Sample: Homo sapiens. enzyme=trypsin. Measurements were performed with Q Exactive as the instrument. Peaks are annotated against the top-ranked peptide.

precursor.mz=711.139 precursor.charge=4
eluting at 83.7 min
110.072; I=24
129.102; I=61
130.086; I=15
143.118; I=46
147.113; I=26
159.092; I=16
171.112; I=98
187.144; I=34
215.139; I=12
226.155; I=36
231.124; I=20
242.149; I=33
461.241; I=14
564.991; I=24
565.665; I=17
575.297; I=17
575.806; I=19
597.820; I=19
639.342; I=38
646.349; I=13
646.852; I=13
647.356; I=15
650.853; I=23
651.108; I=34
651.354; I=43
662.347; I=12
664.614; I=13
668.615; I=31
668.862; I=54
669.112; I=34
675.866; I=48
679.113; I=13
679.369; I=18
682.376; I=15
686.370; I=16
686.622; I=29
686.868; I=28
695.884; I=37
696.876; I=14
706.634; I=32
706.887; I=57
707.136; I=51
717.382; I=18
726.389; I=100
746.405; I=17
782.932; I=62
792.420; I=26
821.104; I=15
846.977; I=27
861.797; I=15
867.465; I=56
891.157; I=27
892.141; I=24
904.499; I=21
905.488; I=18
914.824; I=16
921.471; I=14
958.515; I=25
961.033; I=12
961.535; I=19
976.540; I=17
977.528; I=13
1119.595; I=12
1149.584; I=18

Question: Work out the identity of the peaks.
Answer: 147.113 -> y1, 597.820 -> y11^2, 647.356 -> y12^2, 675.866 -> y13^2, 726.389 -> y14^2, 782.932 -> y15^2, 846.977 -> y16^2, 564.991 -> y16^3, 904.499 -> y17^2, 961.033 -> y18^2, 1119.595 -> y20^2, 792.420 -> y21^3, 867.465 -> y23^3, 650.853 -> y23^4, 668.615 -> y24^4, 914.824 -> y25^3, 686.370 -> y25^4, 171.112 -> b2, 242.149 -> b3, 921.471 -> b8, 461.241 -> b8^2, 1149.584 -> b10, 575.297 -> b10^2, 639.342 -> b11^2, 695.884 -> b12^2, 746.405 -> b13^2, 821.104 -> b23^3, 129.102 -> y1-H2O, 130.086 -> y1-NH3, 958.515 -> y9-H2O, 717.382 -> y14-H2O^2, 143.118 -> a2, 706.634 -> precursor-H2O^4, 706.887 -> precursor-NH3^4, 187.144 -> internal LT-CO, 215.139 -> internal LT, 226.155 -> internal PK, 110.072 -> imm(H), 159.092 -> imm(W), 651.108 -> y23^4 iso1, 651.354 -> y23^4 iso2, 668.862 -> y24^4 iso1, 669.112 -> y24^4 iso2, 686.622 -> y25^4 iso1, 686.868 -> y25^4 iso2, 707.136 -> precursor-NH3^4 iso1, 961.535 -> y18^2 iso1

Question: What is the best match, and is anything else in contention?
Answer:
1. VAAPKHWMLDKLTGVFAPRPSTGPHK (high, 99%)